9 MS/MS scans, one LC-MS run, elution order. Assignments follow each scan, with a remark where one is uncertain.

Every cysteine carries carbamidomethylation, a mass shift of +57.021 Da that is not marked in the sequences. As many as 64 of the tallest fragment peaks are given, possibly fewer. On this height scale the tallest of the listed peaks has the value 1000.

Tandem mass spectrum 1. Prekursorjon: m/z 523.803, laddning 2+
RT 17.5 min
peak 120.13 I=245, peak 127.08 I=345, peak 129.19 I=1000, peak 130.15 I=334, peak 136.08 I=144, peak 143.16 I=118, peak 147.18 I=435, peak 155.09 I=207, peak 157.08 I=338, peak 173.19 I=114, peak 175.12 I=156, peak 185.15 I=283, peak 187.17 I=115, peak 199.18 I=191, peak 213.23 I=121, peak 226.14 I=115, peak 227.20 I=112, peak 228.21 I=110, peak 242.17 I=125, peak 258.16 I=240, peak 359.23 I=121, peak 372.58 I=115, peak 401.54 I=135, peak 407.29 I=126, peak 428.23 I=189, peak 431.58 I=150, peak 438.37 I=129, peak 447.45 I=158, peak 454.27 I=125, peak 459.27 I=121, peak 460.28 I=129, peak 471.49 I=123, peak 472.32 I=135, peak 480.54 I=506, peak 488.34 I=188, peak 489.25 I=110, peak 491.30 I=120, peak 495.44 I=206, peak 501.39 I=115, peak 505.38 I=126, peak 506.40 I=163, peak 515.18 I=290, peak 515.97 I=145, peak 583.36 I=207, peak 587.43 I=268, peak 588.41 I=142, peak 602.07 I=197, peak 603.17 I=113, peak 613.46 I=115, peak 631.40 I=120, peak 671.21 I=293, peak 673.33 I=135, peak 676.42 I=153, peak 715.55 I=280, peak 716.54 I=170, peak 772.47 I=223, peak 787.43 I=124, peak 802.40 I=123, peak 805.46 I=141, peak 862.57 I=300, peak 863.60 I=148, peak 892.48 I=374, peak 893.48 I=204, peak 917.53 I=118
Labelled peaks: 147.18 [y1], 488.34 [y4], 587.43 [y5], 715.55 [y6], 862.57 [y7], 480.54 [y8++], 185.15 [b2], 460.28 [b4], 673.33 [b6], 772.47 [b7], 129.19 [y1-H2O], 258.16 [y2-NH3], 157.08 [a2], 120.13 [F immonium], 716.54 [y6 iso1], 863.60 [y7 iso1]
Putative IDs:
* SPFKVNVQK 0.99

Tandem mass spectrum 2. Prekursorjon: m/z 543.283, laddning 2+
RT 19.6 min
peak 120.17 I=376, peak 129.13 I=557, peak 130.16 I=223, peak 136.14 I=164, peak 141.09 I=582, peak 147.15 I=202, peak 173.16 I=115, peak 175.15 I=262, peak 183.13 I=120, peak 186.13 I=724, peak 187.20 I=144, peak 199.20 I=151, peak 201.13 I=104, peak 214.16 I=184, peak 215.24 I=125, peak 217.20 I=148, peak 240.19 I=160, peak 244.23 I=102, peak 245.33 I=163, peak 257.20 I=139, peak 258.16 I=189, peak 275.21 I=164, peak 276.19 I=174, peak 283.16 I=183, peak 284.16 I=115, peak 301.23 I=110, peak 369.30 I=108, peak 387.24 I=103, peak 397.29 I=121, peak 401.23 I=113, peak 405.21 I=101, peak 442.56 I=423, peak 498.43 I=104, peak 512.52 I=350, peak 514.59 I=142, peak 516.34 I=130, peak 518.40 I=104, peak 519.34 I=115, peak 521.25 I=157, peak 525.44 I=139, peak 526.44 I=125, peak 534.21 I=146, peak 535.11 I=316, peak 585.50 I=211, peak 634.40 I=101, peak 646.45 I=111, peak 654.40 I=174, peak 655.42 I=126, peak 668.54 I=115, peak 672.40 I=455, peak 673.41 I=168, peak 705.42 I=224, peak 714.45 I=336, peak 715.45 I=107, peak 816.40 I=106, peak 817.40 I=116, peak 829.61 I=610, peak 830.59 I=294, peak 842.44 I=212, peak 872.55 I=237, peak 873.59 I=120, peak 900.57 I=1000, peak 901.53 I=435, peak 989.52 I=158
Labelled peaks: 147.15 [y1], 518.40 [y4], 672.40 [y6], 872.55 [y8], 214.16 [b2], 301.23 [b3], 129.13 [y1-H2O], 244.23 [y2-NH3], 654.40 [y6-H2O], 283.16 [b3-H2O], 397.29 [b4-NH3], 186.13 [a2], 534.21 [p-H2O++], 673.41 [y6 iso1], 873.59 [y8 iso1]
Putative IDs:
* NVSLPGQENK 0.80
* anything else 0.20

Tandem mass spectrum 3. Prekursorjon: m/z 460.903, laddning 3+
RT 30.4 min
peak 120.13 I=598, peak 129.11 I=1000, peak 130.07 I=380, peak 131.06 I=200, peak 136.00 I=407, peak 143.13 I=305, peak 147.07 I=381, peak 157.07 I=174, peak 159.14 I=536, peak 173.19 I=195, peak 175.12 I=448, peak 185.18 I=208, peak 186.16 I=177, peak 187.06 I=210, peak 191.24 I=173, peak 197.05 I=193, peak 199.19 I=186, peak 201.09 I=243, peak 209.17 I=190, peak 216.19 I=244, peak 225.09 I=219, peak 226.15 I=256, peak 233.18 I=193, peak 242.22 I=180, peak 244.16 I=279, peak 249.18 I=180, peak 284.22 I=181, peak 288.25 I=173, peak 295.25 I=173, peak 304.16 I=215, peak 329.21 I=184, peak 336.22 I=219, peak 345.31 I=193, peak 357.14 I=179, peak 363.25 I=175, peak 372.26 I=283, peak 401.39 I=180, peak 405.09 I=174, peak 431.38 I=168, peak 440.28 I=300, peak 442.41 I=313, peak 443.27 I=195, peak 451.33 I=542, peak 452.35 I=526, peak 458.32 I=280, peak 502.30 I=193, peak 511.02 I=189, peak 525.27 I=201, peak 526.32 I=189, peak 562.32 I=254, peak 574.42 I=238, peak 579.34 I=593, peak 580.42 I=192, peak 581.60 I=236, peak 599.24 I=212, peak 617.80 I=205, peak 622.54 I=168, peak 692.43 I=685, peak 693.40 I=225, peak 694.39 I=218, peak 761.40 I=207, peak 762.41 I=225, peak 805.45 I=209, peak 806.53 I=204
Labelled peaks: 175.12 [y1], 304.16 [y2], 451.33 [y3], 579.34 [y4], 692.43 [y5], 805.45 [y6], 345.31 [b6++], 562.32 [y4-NH3], 201.09 [b2-H2O], 120.13 [F immonium], 580.42 [y4 iso1], 693.40 [y5 iso1]
Putative IDs:
* M(+15.99)ANDKLLQFER 0.99

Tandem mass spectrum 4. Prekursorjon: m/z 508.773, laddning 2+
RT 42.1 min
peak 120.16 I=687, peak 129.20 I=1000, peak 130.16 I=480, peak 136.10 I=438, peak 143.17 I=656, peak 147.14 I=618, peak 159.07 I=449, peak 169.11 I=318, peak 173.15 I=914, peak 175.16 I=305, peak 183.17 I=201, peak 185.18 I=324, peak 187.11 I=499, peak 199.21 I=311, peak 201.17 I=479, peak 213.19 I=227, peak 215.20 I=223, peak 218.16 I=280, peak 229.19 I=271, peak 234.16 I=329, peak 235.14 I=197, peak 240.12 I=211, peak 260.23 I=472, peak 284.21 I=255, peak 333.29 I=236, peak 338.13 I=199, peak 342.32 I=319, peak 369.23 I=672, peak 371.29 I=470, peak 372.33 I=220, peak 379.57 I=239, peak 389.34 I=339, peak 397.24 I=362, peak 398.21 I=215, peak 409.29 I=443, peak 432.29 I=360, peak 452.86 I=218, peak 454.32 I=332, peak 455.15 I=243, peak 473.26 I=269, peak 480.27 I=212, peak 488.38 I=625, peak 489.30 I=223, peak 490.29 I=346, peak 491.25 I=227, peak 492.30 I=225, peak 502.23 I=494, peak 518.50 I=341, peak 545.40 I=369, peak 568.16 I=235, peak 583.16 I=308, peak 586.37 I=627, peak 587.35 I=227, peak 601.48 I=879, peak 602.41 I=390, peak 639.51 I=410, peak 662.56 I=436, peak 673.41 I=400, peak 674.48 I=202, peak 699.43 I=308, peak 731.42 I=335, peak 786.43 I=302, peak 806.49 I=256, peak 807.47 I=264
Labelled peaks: 147.14 [y1], 218.16 [y2], 333.29 [y3], 432.29 [y4], 545.40 [y5], 731.42 [y6], 187.11 [b2], 169.11 [b2-H2O]
Putative IDs:
* EGVWIVDAK 0.90

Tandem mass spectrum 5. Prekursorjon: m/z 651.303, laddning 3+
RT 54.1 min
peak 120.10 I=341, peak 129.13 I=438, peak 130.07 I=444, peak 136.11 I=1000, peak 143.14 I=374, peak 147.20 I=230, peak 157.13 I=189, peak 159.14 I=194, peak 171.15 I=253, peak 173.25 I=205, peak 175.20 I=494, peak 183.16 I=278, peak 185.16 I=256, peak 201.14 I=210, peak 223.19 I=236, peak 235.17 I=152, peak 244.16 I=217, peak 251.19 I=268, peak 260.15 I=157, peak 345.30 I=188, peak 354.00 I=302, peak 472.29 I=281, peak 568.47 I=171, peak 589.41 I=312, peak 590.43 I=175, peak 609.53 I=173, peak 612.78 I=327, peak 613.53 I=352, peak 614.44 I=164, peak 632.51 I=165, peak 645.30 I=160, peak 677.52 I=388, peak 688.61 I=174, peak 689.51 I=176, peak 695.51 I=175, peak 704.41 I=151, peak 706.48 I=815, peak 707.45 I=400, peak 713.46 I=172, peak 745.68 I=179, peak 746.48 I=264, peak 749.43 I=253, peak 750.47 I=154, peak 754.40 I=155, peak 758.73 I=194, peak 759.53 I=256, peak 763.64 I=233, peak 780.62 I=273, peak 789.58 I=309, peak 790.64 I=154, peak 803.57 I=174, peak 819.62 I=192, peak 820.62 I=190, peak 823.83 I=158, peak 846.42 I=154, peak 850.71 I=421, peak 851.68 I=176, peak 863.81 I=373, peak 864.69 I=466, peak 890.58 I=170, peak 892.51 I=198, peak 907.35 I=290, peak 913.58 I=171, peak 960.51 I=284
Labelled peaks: none made
Putative IDs: no confident match

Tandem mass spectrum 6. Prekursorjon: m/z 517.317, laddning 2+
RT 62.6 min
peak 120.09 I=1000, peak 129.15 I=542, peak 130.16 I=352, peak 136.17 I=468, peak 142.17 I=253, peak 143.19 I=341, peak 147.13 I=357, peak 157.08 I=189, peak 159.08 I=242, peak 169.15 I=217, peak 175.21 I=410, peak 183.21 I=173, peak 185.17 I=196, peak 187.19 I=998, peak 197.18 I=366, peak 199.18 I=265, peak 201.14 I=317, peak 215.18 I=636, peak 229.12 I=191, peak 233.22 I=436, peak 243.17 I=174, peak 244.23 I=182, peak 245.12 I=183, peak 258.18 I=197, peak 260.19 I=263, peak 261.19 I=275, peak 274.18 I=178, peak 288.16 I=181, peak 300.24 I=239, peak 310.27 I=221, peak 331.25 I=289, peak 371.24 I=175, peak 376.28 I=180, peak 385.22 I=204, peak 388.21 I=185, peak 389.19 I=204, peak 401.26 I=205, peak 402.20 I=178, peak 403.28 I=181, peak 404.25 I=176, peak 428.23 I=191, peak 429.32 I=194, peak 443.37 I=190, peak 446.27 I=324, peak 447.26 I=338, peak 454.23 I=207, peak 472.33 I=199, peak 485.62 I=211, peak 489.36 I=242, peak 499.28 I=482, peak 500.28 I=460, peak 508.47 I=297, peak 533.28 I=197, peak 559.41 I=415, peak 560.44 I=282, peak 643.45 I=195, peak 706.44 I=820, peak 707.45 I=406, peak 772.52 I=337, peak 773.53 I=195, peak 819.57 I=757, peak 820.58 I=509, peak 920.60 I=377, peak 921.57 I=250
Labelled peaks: 147.13 [y1], 260.19 [y2], 331.25 [y3], 446.27 [y4], 559.41 [y5], 706.44 [y6], 819.57 [y7], 920.60 [y8], 215.18 [b2], 129.15 [y1-H2O], 243.17 [y2-NH3], 197.18 [b2-H2O], 310.27 [b3-H2O], 187.19 [a2], 300.24 [a3], 508.47 [p-H2O++], 120.09 [F immonium], 707.45 [y6 iso1], 820.58 [y7 iso1], 921.57 [y8 iso1]
Putative IDs:
* LTLFIDALK 0.99

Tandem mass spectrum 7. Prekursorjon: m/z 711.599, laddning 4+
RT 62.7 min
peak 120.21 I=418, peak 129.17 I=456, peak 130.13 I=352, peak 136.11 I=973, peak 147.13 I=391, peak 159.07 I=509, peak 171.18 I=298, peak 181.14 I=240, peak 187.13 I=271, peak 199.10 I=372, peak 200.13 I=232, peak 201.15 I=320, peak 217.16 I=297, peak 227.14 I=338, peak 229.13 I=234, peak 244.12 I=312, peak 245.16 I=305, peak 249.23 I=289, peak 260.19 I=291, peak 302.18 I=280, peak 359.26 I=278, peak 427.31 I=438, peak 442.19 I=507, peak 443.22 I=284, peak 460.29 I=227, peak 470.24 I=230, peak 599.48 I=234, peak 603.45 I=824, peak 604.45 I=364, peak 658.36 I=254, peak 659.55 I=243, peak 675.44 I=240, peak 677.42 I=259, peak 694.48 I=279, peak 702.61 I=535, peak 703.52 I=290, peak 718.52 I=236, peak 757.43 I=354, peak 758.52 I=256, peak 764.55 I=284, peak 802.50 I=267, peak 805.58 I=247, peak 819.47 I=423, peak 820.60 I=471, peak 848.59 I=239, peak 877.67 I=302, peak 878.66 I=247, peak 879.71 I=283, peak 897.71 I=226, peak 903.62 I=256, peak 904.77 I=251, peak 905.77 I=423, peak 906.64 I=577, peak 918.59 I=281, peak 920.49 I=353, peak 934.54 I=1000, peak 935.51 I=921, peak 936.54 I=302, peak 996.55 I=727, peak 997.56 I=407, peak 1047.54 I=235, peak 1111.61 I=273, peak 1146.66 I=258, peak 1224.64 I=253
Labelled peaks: 147.13 [y1], 677.42 [y6], 805.58 [y7], 918.59 [y8], 820.60 [y14++], 877.67 [y15++], 905.77 [y16++], 658.36 [b6], 757.43 [b7], 920.49 [b8], 129.17 [y1-H2O], 302.18 [y3-NH3], 136.11 [Y immonium], 159.07 [W immonium]
Putative IDs:
* GKEDDIVYLGNLNDYESLKTWAGDK 0.90

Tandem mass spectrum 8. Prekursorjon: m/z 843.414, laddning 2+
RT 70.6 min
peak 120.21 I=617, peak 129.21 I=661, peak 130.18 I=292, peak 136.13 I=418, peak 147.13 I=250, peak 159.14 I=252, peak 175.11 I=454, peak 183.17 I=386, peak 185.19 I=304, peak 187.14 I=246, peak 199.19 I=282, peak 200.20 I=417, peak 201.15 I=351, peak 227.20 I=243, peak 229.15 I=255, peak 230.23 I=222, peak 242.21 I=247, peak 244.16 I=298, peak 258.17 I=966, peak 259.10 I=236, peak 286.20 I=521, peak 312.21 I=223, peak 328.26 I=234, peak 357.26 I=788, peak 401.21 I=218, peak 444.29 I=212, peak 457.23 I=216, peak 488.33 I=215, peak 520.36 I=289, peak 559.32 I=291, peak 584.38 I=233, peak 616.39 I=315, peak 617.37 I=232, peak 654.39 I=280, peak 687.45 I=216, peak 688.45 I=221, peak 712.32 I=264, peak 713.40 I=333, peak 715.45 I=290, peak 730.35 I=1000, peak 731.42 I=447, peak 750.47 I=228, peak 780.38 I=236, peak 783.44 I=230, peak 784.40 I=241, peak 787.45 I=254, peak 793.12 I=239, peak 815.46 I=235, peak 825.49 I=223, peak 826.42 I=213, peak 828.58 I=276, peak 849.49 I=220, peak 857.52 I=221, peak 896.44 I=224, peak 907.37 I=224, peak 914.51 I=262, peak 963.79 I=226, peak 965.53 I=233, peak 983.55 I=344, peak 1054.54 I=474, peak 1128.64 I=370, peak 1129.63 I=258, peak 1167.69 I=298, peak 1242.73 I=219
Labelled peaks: none made
Putative IDs: no confident match

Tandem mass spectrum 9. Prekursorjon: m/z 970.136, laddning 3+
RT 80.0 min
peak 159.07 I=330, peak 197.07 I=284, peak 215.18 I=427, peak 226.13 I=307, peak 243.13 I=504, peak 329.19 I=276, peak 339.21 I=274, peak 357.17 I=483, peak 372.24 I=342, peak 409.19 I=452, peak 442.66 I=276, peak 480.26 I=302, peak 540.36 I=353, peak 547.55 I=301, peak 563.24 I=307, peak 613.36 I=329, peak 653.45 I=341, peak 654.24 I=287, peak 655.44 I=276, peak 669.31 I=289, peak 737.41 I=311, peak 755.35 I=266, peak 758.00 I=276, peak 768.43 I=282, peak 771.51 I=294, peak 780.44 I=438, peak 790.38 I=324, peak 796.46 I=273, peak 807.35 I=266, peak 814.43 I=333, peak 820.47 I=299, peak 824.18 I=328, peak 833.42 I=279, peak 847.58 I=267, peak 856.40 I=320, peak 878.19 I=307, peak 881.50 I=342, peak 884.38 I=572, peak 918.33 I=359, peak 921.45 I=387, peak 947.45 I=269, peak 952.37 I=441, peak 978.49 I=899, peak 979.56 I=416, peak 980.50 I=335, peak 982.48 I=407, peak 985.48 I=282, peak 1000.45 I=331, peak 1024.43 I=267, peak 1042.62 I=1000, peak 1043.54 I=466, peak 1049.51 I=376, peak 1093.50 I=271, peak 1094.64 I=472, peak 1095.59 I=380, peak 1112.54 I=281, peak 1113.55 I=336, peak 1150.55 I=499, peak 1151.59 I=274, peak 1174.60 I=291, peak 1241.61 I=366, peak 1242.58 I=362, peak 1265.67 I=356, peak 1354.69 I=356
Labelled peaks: 409.19 [y3], 480.26 [y4], 755.35 [y6], 884.38 [y7], 442.66 [y7++], 985.48 [y8], 1042.62 [y9], 1113.55 [y10], 243.13 [b2], 372.24 [b3], 814.43 [b7], 790.38 [b14++], 1024.43 [y9-H2O], 1093.50 [b10-H2O], 1241.61 [b23-H2O++], 215.18 [a2], 947.45 [y17-NH3++ or y17-H2O++], 1043.54 [y9 iso1]
Putative IDs:
* EIEVDNNPSILEILDTAGTEQFASM(+15.99)R 0.90

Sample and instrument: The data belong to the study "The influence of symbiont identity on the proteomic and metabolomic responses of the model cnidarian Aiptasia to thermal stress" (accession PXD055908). The sample was taken from Exaiptasia diaphana. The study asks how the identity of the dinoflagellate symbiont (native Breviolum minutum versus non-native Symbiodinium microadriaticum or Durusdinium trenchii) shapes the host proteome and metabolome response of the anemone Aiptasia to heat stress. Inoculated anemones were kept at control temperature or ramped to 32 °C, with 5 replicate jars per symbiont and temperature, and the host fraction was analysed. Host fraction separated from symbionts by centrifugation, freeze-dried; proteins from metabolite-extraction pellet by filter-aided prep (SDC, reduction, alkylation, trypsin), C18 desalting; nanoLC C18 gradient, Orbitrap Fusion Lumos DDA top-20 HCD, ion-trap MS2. Experimental condition: material: host tissue fraction (symbionts removed). The peptides come from proteins digested with trypsin. Note that the data were acquired on Orbitrap Fusion Lumos with HCD fragmentation. Fragment tolerance: 0.5 m/z.